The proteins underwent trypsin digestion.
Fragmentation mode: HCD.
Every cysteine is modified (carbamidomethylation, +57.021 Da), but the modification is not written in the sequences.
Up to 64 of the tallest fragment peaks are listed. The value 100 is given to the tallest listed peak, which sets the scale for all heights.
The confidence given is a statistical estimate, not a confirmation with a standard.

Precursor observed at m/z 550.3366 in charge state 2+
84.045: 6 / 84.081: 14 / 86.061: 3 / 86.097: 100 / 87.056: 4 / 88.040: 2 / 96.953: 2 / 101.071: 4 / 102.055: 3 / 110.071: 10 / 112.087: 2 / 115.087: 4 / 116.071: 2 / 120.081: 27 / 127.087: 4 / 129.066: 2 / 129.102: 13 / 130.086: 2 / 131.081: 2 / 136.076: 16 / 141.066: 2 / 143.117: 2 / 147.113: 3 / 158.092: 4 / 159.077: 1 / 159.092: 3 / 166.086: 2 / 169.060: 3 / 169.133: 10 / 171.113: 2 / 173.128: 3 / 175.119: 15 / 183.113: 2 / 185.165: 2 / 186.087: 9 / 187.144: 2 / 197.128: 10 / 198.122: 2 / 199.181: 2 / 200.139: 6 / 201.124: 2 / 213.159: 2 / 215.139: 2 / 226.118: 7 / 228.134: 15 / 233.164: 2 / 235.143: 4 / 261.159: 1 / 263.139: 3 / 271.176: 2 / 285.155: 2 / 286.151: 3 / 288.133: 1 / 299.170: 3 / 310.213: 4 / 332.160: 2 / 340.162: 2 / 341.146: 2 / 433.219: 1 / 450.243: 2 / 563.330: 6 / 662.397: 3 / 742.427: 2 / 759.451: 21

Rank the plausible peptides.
{"GGIIPVLFQR": "99%"}

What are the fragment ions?
175.119 -> y1, 450.243 -> y3, 563.330 -> y4, 662.397 -> y5, 759.451 -> y6, 228.134 -> b3, 158.092 -> y1-NH3, 286.151 -> y2-NH3, 433.219 -> y3-NH3, 742.427 -> y6-NH3, 87.056 -> a2, 200.139 -> a3, 143.117 -> internal-GI-CO, 169.133 -> internal-PV-CO, 171.113 -> internal-GI, 185.165 -> internal-VL-CO, 197.128 -> internal-PV, 213.159 -> internal-VL, 233.164 -> internal-LF-CO, 261.159 -> internal-LF, 310.213 -> internal-IPV, 84.045 -> immonium Q-NH3, 86.097 -> immonium L/I, 101.071 -> immonium Q, 112.087 -> immonium R-NH3, 120.081 -> immonium F

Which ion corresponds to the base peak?
m/z 86.097 corresponds to immonium L/I, i.e. the immonium ion of leucine or isoleucine.

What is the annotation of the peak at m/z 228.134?
For m/z 228.134, the assignment is b3: the first 3 residues (GGI), charge 1+.

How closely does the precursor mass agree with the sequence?
Against the calculated m/z of 550.3348, the error is +3.3 ppm.

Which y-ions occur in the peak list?
y1, y3, y4, y5 and y6.